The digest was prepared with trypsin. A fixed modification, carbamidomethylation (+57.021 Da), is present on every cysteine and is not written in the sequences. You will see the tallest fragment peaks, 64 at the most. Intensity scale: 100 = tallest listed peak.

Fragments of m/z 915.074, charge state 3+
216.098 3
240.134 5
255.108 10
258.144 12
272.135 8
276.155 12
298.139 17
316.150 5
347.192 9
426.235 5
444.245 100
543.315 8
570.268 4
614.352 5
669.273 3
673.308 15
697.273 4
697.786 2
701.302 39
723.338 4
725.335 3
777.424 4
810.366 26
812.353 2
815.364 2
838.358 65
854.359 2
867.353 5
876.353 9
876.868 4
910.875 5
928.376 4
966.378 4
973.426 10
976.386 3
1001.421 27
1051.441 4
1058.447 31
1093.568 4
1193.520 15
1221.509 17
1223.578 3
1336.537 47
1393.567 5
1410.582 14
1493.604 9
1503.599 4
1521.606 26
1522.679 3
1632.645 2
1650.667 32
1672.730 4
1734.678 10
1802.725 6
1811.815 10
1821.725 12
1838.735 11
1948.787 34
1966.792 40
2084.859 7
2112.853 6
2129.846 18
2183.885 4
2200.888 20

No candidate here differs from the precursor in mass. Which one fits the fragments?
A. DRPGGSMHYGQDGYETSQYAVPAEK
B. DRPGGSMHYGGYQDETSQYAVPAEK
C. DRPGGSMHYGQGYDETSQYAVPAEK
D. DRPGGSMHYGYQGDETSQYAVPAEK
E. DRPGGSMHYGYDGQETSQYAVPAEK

E: DRPGGSMHYGYDGQETSQYAVPAEK. Ion types: b and y; matched: 20 for A, 20 for B, 20 for C, 22 for D and 25 for E.

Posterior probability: 99%
Assignments:
m/z 216.098: int. SQ
m/z 255.108: b2-NH3
m/z 258.144: y2-H2O
m/z 272.135: b2
m/z 276.155: y2
m/z 298.139: int. PAE
m/z 347.192: y3
m/z 426.235: y4-H2O
m/z 444.245: y4
m/z 543.315: y5
m/z 570.268: b6
m/z 614.352: y6
m/z 673.308: a7
m/z 697.273: b13++
m/z 701.302: b7
m/z 777.424: y7
m/z 810.366: a8
m/z 838.358: b8
m/z 867.353: b16-H2O++
m/z 876.353: b16++
m/z 910.875: b17-H2O++
m/z 973.426: a9
m/z 1001.421: b9
m/z 1058.447: b10
m/z 1093.568: y10
m/z 1193.520: a11
m/z 1221.509: b11
m/z 1336.537: b12
m/z 1393.567: b13
m/z 1503.599: b14-H2O
m/z 1521.606: b14
m/z 1522.679: y14
m/z 1632.645: b15-H2O
m/z 1650.667: b15
m/z 1734.678: b16-NH3
m/z 1821.725: b17-NH3
m/z 1838.735: b17
m/z 1948.787: b18-H2O
m/z 1966.792: b18
m/z 2112.853: b19-NH3
m/z 2129.846: b19
m/z 2183.885: b20-NH3
m/z 2200.888: b20